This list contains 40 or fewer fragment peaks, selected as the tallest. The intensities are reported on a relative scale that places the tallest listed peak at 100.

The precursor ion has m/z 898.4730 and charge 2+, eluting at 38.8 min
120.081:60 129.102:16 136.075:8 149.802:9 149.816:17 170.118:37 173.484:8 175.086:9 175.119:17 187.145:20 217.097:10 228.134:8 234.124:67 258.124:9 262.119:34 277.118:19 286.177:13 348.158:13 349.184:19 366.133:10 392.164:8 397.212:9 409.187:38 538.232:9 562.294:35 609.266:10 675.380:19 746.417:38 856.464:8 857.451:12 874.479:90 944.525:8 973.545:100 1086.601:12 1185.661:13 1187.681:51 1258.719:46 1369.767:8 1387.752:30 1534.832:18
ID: NFFEAK(+86.04)VQAINVSSR
Chance of being right: 90%
Chemical formula: C80H126N22O25
Theoretical neutral mass: 1794.9264 Da
Share of listed intensity explained: 80%
Bond coverage: 11 of 14
Protein match: EF-hand domain-containing protein D2 (Efhd2, Q9D8Y0)
Species: Mus musculus
Precursor neutral mass: 1794.931 Da
Ions assigned:
120.081 60 imm F
129.102 16 none
136.075 8 none
149.802 9 none
149.816 17 none
170.118 37 none
173.484 8 none
175.086 9 none
175.119 17 y1
187.145 20 none
217.097 10 none
228.134 8 internal VQ
234.124 67 a2
258.124 9 none
262.119 34 b2
277.118 19 internal FE
286.177 13 internal AK(+86.04)
348.158 13 internal FEA
349.184 19 y3
366.133 10 none
392.164 8 b3-NH3
397.212 9 none
409.187 38 b3
538.232 9 b4
562.294 35 y5
609.266 10 b5
675.380 19 y6
746.417 38 y7
856.464 8 y8-H2O
857.451 12 y8-NH3
874.479 90 y8
944.525 8 none
973.545 100 y9
1086.601 12 none
1185.661 13 none
1187.681 51 y10
1258.719 46 y11
1369.767 8 y12-H2O
1387.752 30 y12
1534.832 18 y13

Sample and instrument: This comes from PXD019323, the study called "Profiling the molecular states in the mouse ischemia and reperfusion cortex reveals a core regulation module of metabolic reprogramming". Taxonomy: Mus musculus. Enzymatic digestion was performed using trypsin. Acquisition: HCD on Q Exactive Plus.